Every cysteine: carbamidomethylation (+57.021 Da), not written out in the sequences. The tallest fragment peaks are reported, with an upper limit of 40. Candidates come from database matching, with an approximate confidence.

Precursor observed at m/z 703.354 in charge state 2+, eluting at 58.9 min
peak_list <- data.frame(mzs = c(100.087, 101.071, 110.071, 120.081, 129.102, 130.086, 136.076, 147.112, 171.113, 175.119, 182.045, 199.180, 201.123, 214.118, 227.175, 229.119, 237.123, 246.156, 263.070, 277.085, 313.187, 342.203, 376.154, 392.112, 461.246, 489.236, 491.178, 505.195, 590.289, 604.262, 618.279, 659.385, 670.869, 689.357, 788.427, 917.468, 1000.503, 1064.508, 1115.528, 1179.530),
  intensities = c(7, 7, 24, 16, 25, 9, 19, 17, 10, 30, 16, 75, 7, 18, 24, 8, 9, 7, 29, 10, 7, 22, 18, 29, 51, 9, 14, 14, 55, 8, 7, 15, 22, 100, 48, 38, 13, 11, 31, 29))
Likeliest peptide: ILDM[Oxidation]EVVEGSAAR
Certainty: firm
Other possibilities: none close
Chemical formula: C58H100N16O22S
Explained intensity: 75%
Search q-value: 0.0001
Marked peaks:
y1 175.119
y2 246.156
y5 461.246
y6 590.289
y7 689.357
y8 788.427
y9 917.468
y10 1064.508
y11 1179.530
b2 227.175
b3 342.203
b4 489.236
b5 618.279
y10-64 1000.503
y11-64 1115.528
a2 199.180
internal LD-28 201.123
internal LD 229.119
internal DM[Oxidation] 263.070
internal M[Oxidation]E 277.085
internal LDM[Oxidation] 376.154
internal DM[Oxidation]E 392.112
internal DM[Oxidation]EV 491.178
internal LDM[Oxidation]E 505.195

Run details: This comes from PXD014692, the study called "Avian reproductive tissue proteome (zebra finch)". organism=Taeniopygia guttata. Experimental condition: run type: fraction series; extract: RIPA buffer protein extract, SDS-PAGE in-gel tryptic digest. Proteolysis: trypsin. Tandem mass spectra were obtained on Q Exactive by means of HCD fragmentation.